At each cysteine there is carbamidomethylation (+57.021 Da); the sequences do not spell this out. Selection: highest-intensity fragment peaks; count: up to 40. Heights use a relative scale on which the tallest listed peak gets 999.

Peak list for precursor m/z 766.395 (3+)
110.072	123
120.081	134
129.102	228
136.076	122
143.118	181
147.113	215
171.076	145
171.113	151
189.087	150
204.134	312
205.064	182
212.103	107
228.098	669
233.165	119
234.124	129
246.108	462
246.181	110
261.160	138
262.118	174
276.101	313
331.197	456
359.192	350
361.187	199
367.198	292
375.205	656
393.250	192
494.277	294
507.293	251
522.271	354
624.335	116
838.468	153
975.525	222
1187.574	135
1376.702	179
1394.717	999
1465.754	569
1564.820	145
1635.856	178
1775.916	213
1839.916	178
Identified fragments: 110.072 is imm H, 129.102 is y1-18, 136.076 is imm Y, 143.118 is int. GL-28, 147.113 is y1, 171.076 is b2-18, 171.113 is int. GL, 189.087 is b2, 204.134 is y2, 205.064 is int. GM[+15.9949], 212.103 is int. PN, 228.098 is b3-18, 246.108 is b3, 276.101 is int. GM[+15.9949]A, 331.197 is a4, 359.192 is b4, 367.198 is y3, 624.335 is y6, 838.468 is y8, 975.525 is y9, 1376.702 is y13-18, 1394.717 is y13, 1465.754 is y14, 1564.820 is y15, 1635.856 is y16, 1775.916 is y18-64, 1839.916 is y18
Rank 1: STGLVGM[+15.9949]AVAPNAHHTLGSLYGK
Assignment confidence: 0.99
Other possibilities: none
Elemental formula: C100H161N29O31S
Calculated mass: 2296.1634 Da
Matched intensity: 72%
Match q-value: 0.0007
Protein: NADH dehydrogenase [ubiquinone] 1 alpha subcomplex subunit 5 (LOC118272999, A0A2H1V0C5)
Location: 7-29
Order not shown by the fragments: S1-T2, G6-M7, P11-H14, T16-L17, G18-L20

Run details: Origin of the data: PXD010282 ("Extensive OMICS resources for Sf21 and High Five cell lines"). Organisms in this study: Spodoptera frugiperda and Trichoplusia ni. Conditions of this sample: strain: Sf21; material: cells; extract: tryptic peptides, high pH reversed-phase prefractionated; method: MaxQuant Andromeda peak list, HCD FTMS. Proteins were digested with trypsin. Fragments with a clear isotope pattern were recalculated as singly charged ions.